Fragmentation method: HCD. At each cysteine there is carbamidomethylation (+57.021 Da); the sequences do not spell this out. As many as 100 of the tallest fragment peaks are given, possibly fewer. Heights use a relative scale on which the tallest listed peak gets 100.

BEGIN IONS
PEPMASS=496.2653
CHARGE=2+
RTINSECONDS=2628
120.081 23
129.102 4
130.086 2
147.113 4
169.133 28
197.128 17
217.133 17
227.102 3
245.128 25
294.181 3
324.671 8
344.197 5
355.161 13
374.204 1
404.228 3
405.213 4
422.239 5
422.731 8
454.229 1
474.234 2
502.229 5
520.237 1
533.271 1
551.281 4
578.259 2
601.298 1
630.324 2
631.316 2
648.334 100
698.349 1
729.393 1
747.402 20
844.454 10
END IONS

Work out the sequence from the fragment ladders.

The precursor has m/z 496.2653 and charge 2+, which gives a neutral mass of 990.516 Da.

The y series goes from the C-terminus, and its starting value is water plus a proton (19.018):
y1 147.113: +128.095 = K
y2 294.181: +147.068 = F
y3 422.239: +128.058 = Q
y4 551.281: +129.042 = E
y5 648.334: +97.053 = P
y6 747.402: +99.068 = V
y7 844.454: +97.052 = P
Taking the last y ion from MH+ leaves 147.07 = F

Starting from a proton (1.007), the b series reads from the N-terminus:
b2 245.128: +244.121 = a gap that may be F + P, or L/I + M (this step gives no order)
b3 344.197: +99.069 = V
b(n) 698.349: +354.152 = an open gap
Gap between the last b ion and the whole peptide (MH+, less water): 275.16 = a gap that may be F + K (this step gives no order)

Spectrum assigned to FPVPEQFK (calc. 990.517 Da).

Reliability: near certain, 99%
Assignments: 120.081 is imm F | 129.102 is y1-H2O | 130.086 is y1-NH3 | 147.113 is y1 | 169.133 is int(PV-CO) | 197.128 is int(PV) | 217.133 is a2 | 227.102 is int(PE) | 245.128 is b2 | 294.181 is y2 | 324.671 is y5^2 | 344.197 is b3 | 355.161 is int(PEQ) | 374.204 is y6^2 | 404.228 is y3-H2O | 405.213 is y3-NH3 | 422.239 is y3 | 422.731 is y7^2 | 454.229 is int(VPEQ) | 502.229 is int(PEQF) | 533.271 is y4-H2O | 551.281 is y4 | 630.324 is y5-H2O | 648.334 is y5 | 698.349 is b6 | 729.393 is y6-H2O | 747.402 is y6 | 844.454 is y7